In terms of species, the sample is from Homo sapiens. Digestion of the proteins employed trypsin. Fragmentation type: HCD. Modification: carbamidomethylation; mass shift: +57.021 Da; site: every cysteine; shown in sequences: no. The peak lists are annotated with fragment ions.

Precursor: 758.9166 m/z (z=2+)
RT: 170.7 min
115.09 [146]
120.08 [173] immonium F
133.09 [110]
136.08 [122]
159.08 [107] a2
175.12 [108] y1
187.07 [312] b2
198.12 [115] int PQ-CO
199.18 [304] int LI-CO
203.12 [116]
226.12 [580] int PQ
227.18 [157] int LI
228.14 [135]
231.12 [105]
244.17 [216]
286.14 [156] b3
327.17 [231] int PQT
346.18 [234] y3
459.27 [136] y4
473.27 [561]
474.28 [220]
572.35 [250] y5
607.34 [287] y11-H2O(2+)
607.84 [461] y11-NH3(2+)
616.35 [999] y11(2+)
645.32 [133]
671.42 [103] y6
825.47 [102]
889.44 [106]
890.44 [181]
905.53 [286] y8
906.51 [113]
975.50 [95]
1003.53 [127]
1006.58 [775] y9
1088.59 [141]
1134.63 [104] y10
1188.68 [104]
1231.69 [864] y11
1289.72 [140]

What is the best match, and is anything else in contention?
DAVPQTFSVLIGNR - 99%

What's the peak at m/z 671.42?
What appears at m/z 671.42 is y6, namely the last 6 residues (VLIGNR), charge 1+.

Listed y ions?
y1, y3, y4, y5, y6, y8, y9, y10 and y11.

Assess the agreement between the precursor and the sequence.
Calculated m/z 758.9095 implies an error of +9.3 ppm.

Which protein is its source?
Copper-transporting ATPase 2 (ATP7B, P35670), residues 1138 to 1151.